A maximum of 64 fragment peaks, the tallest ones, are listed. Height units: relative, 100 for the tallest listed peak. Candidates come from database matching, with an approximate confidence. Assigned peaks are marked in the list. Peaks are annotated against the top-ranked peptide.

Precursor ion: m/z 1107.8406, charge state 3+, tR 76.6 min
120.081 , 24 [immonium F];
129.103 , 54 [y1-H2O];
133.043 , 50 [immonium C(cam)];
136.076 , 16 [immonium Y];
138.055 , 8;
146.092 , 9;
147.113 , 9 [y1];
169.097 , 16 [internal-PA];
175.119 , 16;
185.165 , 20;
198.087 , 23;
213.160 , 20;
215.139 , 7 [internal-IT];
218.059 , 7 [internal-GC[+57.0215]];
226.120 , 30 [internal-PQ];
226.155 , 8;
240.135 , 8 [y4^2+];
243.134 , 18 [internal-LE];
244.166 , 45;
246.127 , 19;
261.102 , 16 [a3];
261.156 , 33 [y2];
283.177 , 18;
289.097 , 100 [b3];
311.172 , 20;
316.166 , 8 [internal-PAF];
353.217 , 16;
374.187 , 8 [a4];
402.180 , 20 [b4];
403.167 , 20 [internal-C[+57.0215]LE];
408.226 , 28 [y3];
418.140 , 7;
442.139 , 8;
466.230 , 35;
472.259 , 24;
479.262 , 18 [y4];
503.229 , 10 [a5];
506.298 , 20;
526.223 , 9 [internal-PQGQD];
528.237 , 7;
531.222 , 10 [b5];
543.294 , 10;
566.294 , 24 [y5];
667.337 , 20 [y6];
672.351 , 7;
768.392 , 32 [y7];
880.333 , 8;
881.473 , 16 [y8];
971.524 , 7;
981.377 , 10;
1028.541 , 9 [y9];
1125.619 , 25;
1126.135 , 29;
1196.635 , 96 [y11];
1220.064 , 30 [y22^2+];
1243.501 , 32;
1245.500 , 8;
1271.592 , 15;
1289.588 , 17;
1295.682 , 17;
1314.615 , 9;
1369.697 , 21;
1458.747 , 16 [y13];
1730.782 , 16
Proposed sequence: AGC[+57.0215]LEYSTPQGQDC[+57.0215]GHTYVPAFITTSAFNK with an M+1 precursor (0.90)
Chemical formula: C145H214N38O48S2 | Monoisotopic mass: 3319.4914 Da | Explained intensity: 58% | Protein match: Somatomedin-B and thrombospondin type-1 domain-containing protein (SBSPON, Q8IVN8) | Position in protein: 119-148 | Measured neutral mass: 3320.500 Da (M+1 peak) | Stretches of unproven order: A1-C3, Y6-T8, P9-T17, Y18-V19, P20-A21

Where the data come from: The sample under study is from Homo sapiens. Digestion: trypsin. The peptide ions were fragmented by HCD.